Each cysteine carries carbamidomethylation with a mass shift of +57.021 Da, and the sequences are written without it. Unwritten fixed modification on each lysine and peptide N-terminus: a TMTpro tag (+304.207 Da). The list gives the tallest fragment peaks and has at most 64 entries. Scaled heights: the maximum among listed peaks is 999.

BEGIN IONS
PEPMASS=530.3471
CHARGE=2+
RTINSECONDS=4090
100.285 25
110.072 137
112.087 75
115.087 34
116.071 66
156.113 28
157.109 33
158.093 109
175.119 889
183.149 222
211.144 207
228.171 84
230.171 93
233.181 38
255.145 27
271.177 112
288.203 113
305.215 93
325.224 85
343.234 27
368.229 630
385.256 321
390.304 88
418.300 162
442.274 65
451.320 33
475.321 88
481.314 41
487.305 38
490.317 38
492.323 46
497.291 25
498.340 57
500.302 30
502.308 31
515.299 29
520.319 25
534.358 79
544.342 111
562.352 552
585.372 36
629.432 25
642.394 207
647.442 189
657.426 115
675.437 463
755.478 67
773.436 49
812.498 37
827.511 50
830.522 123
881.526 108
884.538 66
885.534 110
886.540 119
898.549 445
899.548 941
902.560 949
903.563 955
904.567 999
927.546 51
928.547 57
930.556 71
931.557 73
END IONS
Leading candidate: LGSIPLR
Confidence in the match: 99%
Alternatives: nothing close
Mods: only the fixed ones
Theoretical neutral mass: 1058.6773 Da
Mass error: +2.2 ppm
Intensity explained: 40%
Cleavages seen: 6 of 6
Protein's organism: Homo sapiens
Residues whose order the peaks leave open: none
Peaks accounted for: 112.09: imm R-NH3, 157.11: y1-H2O, 158.09: y1-NH3, 175.12: y1, 271.18: y2-NH3, 288.20: y2, 305.22: cleaved tag, 368.23: y3-NH3, 385.26: y3, 390.30: a1, 418.30: b1, 475.32: b2, 481.31: y4-NH3, 498.34: y4, 534.36: a3, 544.34: b3-H2O, 562.35: b3, 585.37: y5, 642.39: y6, 647.44: a4, 657.43: b4-H2O, 675.44: b4

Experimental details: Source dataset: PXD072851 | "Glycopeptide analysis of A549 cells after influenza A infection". Experimental condition: organism: Homo sapiens; influenza A virus; strain: A549; material: cells; fraction: F14. Protein digestion was performed with trypsin. The fragmentation method was HCD.